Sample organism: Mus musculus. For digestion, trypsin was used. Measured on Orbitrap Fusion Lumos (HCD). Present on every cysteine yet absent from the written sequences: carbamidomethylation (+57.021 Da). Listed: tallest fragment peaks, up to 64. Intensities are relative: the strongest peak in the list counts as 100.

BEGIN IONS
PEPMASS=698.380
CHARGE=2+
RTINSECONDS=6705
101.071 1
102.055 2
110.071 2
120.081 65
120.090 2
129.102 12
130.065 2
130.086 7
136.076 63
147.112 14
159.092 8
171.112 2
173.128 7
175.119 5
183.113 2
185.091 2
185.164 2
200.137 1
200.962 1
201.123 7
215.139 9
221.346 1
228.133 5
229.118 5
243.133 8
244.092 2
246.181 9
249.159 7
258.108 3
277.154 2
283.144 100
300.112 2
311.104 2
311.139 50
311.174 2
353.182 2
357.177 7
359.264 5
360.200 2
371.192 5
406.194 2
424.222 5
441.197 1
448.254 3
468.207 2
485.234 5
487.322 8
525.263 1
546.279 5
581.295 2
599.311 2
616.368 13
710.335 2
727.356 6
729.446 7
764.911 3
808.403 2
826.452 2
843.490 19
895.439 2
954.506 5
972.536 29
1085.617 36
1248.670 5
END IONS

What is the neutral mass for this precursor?
1394.745 Da, the result of (m/z minus 1.00728) times 2.

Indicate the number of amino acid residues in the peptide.
11 residues.

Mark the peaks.
101.071 Q immonium
102.055 E immonium
120.081 F immonium
129.102 y1-H2O
130.086 y1-NH3
136.076 Y immonium
147.112 y1
200.137 int. NL-CO
215.139 int. LE-CO
228.133 int. NL
243.133 int. LE
244.092 int. EN
246.181 y2
249.159 int. YL-CO
258.108 int. EQ
277.154 int. YL
283.144 a2
311.139 b2
353.182 int. LEQ-H2O
357.177 int. LEN
359.264 y3
371.192 int. LEQ
406.194 int. YLE
424.222 b3
485.234 int. NLEQ
487.322 y4
616.368 y5
729.446 y6
843.490 y7
972.536 y8
1085.617 y9
1248.670 y10

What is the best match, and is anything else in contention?
FYLENLEQIVK (very strong, 99%)

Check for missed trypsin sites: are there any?
No site was missed.

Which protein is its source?
Nucleolar complex protein 3 homolog (Noc3l, Q8VI84), residues 306 to 316.